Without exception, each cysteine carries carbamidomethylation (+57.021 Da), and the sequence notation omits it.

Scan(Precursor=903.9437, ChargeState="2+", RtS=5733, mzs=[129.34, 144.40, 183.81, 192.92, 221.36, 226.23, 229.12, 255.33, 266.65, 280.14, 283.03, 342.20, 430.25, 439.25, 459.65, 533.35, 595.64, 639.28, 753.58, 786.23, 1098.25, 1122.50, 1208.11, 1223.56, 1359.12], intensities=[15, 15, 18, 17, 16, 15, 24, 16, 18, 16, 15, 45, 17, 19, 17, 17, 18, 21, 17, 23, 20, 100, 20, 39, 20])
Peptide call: LDLIETPESAVCSSASK
How sure: fairly high
Mods: only the fixed ones
Chemical formula: C75H127N19O30S
Theoretical neutral mass: 1805.8717 Da
Error: +0.6 ppm
Intensity explained: 40%
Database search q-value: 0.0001
Protein: Complement C3-like (LOC115576905, A0A671YCL8)
Location: 857-873
Organism: Sparus aurata
Observed mass: 1805.873 Da
Fragment ions:
* 639.28 = y6
* 1122.50 = y11
* 1223.56 = y12
* 229.12 = b2
* 342.20 = b3

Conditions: The sample originates from Sparus aurata. Recorded for this sample: material: liver; trial: net handling; time: 45 days. The digest was prepared with trypsin. Data were collected on Q Exactive.